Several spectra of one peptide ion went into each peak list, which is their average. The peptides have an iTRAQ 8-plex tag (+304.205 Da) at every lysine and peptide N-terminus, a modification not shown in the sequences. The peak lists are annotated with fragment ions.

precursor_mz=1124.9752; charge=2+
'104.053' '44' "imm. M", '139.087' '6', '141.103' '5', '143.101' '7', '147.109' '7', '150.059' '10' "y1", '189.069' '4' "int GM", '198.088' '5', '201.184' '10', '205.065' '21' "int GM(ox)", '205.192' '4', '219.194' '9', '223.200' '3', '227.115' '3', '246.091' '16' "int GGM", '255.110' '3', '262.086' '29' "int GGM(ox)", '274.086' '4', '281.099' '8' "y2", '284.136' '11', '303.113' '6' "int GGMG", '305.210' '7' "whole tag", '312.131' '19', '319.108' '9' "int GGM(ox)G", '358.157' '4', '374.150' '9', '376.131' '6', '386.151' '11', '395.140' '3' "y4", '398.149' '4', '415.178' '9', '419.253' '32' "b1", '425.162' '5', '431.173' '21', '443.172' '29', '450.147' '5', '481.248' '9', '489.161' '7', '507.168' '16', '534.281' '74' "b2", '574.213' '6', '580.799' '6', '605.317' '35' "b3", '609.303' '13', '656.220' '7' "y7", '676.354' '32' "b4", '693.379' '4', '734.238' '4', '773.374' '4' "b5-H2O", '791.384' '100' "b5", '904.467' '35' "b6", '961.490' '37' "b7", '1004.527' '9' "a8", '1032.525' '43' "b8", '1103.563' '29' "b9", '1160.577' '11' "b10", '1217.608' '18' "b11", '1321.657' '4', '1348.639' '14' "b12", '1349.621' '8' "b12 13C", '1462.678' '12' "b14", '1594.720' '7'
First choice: NDAADLGAAGGMGGMGGM(ox)GGMM
Estimated probability: 85%
Runners-up: NDAADLGAAGGMGGM(ox)GGMGGMM [10%]
Mods: oxidation on M18
Theoretical neutral mass: 2247.9358 Da
Protein match: Chaperonin GroEL (groEL, P0A6F5)
Organism: Escherichia coli
Order not fixed by the main ion series: G16-M18

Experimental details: Sample origin: Escherichia coli. Precursors were fragmented using HCD.